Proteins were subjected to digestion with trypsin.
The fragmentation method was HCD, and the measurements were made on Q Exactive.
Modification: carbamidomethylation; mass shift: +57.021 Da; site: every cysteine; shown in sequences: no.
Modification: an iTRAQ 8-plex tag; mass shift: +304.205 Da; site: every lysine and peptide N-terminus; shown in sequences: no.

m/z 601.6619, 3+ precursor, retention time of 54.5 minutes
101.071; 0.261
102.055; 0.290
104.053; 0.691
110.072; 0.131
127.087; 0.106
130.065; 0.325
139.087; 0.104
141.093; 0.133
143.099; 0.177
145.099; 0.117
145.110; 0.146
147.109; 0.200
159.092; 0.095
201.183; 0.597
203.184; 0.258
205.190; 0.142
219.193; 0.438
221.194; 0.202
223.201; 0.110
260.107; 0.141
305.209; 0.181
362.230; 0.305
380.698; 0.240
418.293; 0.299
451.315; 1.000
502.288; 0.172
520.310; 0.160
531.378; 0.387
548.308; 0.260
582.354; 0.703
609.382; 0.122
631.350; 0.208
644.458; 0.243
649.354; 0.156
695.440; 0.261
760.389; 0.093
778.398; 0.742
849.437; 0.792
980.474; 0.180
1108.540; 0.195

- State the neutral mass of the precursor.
  Subtract 1.00728 from the m/z and multiply the result by 3: 1801.964 Da.

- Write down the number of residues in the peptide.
  10 residues in total.

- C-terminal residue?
  Lysine (K)

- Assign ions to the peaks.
  451.32,y1 +K
582.35,y2 +M
695.44,y3 +L
362.23,b1 +G
548.31,b2 +W
649.35,b3 +T
778.40,b4 +E
849.44,b5 +A
980.47,b6 +M
1108.54,b7 +Q
631.35,b3-H2O
760.39,b4-H2O
520.31,a2
260.11,internal MQ
101.07,Q immonium
102.06,E immonium
104.05,M immonium
159.09,W immonium
305.21,intact tag

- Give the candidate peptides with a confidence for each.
    GWTEAMQLMK, probability 99%

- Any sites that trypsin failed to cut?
  Zero missed sites.

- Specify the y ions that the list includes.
  y1, y2 and y3.